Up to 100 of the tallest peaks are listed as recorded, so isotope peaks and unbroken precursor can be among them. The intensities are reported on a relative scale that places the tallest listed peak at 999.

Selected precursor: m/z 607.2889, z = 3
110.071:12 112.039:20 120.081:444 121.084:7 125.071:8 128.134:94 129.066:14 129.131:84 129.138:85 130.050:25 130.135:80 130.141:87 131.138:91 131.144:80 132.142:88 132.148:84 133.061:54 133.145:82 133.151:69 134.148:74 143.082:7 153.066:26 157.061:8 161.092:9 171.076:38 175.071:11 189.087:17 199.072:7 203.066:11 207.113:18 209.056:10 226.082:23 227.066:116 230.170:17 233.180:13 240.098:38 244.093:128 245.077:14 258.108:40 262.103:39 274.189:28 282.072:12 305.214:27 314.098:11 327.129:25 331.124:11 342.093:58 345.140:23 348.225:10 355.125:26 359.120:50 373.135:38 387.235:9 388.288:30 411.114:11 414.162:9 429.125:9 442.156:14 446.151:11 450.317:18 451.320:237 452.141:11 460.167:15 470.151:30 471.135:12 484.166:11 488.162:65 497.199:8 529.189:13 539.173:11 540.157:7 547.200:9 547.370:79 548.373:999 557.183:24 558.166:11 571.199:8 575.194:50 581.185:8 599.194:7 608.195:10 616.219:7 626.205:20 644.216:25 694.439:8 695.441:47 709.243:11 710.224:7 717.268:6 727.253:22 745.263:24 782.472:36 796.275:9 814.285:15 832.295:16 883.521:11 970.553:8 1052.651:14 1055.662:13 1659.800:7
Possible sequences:
  (ac)-SDQDSSTSSTSFPK(tmtpro) - 99%
Formula: C69[13C]7H119N17[15N]2O32
Mass error: +0.3 ppm
Explained intensity: 80%
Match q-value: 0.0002
Source protein: ATP-dependent 6-phosphofructokinase, platelet type (Pfkp, P47860)
Position in protein: 2-15
Order not fixed by the main ion series: S1-D2, S6-S8
Peaks accounted for: 548.373 (y_2); 120.081 (imm(F)); 451.320 (y_1); 244.093 (DQ internal); 227.066 (b_2-H2O); 128.134 (tag reporter); 131.138 (tag reporter); 132.142 (tag reporter); 130.141 (tag reporter); 129.138 (tag reporter); 129.131 (tag reporter); 132.148 (tag reporter); 133.145 (tag reporter); 131.144 (tag reporter); 130.135 (tag reporter); 134.148 (tag reporter); 133.151 (tag reporter); 488.162 (b_4); 575.194 (b_5); 359.120 (DQD internal); 695.441 (y_3); 373.135 (b_3); 171.076 (ST-H2O internal); 782.472 (y_4); 470.151 (b_4-H2O); 305.214 (tag ion); 355.125 (b_3-H2O); 644.216 (b_6-H2O); 745.263 (b_7-H2O); 557.183 (b_5-H2O); 345.140 (a_3); 189.087 (ST internal); 832.295 (b_8-H2O); 460.167 (a_4); 245.077 (b_2); 471.135 (b_4-NH3); 558.166 (b_5-NH3); 175.071 (SS internal); 331.124 (QDS internal); 203.066 (DS internal); 446.151 (DQDS internal); 883.521 (y_5); 348.225 (y_3^2); 161.092 (ST-CO internal); 547.200 (a_5); 157.061 (SS-H2O internal); 970.553 (y_6); 121.084 (imm(F)+i)

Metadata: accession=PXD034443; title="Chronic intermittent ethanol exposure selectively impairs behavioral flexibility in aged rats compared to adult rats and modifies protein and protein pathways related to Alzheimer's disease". Species sampled: Rattus norvegicus. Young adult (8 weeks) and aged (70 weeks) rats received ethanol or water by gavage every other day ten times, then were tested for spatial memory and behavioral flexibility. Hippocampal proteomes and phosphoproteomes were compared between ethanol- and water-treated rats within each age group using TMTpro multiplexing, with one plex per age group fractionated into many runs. Recorded for this sample: material: hippocampus; time: aged (70 weeks old at start); tmt mix: ethanol gavage and water gavage rats; fraction: 12. Proteins were proteolysed with trypsin. The instrument in this experiment was Q Exactive HF.